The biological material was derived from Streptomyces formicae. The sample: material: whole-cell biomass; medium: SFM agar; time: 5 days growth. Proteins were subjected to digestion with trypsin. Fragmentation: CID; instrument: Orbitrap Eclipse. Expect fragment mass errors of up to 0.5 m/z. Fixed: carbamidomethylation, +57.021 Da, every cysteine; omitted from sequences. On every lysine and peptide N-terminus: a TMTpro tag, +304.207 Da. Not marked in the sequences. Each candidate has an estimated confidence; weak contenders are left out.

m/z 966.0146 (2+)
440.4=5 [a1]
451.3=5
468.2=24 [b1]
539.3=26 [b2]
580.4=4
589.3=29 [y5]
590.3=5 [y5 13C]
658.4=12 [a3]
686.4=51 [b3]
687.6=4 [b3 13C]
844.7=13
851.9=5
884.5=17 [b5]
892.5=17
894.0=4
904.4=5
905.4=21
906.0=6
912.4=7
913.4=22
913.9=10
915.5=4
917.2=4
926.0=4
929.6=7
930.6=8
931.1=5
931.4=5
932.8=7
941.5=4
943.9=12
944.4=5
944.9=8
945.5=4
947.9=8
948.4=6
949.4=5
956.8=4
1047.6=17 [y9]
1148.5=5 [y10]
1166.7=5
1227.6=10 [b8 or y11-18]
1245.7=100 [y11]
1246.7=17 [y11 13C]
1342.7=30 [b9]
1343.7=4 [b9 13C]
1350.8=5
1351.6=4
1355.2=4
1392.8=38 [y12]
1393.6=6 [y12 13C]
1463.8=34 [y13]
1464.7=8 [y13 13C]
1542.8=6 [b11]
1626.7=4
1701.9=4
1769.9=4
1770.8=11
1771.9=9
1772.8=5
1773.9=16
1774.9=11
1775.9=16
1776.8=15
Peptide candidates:
1. YAFPTPFVDAETLR	high
Modified residues: only the fixed ones; Molecular formula: C85[13C]7H136N18[15N]2O25; Calculated monoisotopic mass: 1930.0161 Da; Error: -0.8 ppm; Share of listed intensity explained: 58%; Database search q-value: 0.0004; Source protein: Aminopeptidase N (KY5_1979c, A0A291Q691); Organism: Streptomyces formicae; Precursor neutral mass: 1930.015 Da; Order not fixed by the main ion series: P6-D9, A10-E11, T12-R14